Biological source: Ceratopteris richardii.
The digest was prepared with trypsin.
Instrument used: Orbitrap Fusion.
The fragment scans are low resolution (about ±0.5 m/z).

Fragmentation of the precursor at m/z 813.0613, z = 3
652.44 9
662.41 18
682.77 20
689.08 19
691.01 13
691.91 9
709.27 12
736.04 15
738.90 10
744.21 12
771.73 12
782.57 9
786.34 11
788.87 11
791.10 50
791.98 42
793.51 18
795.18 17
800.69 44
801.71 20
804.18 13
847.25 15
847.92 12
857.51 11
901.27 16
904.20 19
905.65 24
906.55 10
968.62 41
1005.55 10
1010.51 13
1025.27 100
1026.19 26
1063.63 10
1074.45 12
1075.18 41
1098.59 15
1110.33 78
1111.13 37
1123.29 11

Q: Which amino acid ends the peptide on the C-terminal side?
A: Arginine [R].

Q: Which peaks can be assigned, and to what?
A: y(8) 1010.51 | y(13)++ 791.10 | y(15)++ 904.20 | y(16)++ 968.62 | y(17)++ 1025.27 | y(18)++ 1074.45 | y(19)++ 1110.33 | b(8) 857.51 | b(16)++ 901.27

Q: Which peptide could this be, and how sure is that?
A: AM[+15.9949]AVLELLAQHFSDEEYLGER (0.99)

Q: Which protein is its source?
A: Lipoxygenase (KP509_04G084600, A0A8T2V200), residues 733 to 753.

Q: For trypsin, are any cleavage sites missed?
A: No.

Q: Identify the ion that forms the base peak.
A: m/z 1025.27 is y(17)++: the last 17 residues (LELLAQHFSDEEYLGER), charge 2+.